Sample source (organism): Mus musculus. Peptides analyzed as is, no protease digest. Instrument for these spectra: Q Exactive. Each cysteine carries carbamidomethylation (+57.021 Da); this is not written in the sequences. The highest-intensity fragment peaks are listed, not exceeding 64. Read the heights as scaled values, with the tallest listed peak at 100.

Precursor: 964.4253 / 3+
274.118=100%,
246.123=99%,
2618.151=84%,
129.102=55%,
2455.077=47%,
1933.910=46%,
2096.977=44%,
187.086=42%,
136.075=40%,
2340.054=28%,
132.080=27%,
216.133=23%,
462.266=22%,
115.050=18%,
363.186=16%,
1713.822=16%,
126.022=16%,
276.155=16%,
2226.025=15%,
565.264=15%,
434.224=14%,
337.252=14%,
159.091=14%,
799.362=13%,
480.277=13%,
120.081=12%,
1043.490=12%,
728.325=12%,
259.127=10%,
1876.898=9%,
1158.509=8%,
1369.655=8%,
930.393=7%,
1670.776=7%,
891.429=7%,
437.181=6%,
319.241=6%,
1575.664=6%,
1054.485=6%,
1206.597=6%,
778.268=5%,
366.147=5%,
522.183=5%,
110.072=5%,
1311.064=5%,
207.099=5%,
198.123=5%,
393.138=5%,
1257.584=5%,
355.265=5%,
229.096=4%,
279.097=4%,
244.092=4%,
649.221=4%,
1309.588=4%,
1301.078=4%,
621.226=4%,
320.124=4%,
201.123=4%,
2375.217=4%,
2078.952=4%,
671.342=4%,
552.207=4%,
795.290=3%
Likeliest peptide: SWYDNEYGYSNRVVDLMAYMASKE
P(correct): 99%
Modifications: none; Molecular formula: C128H183N31O42S2; Matched intensity: 71%; Observed mass: 2890.254 Da
Peak labels:
| m/z | ion |
|---|---|
| 136.075 | Imm-Y |
| 159.091 | Imm-W |
| 198.123 | int(SK-H2O) |
| 216.133 | int(SK) |
| 244.092 | int(NE) |
| 246.123 | a2 |
| 259.127 | y2-NH3 |
| 274.118 | b2 |
| 276.155 | y2 |
| 279.097 | int(YD) |
| 363.186 | y3 |
| 366.147 | int(MAY) |
| 393.138 | int(YDN) |
| 434.224 | y4 |
| 437.181 | b3 |
| 522.183 | int(YDNE) |
| 552.207 | b4 |
| 565.264 | y5 |
| 649.221 | b5-NH3 |
| 728.325 | y6 |
| 778.268 | b6-NH3 |
| 795.290 | b6 |
| 799.362 | y7 |
| 930.393 | y8 |
| 1043.490 | y9 |
| 1158.509 | y10 |
| 1257.584 | y11 |
| 1301.078 | y22-NH3++ |
| 1309.588 | y22++ |
| 1713.822 | y15 |
| 1876.898 | y16 |
| 1933.910 | y17 |
| 2078.952 | y18-H2O |
| 2096.977 | y18 |
| 2226.025 | y19 |
| 2340.054 | y20 |
| 2455.077 | y21 |
| 2618.151 | y22 |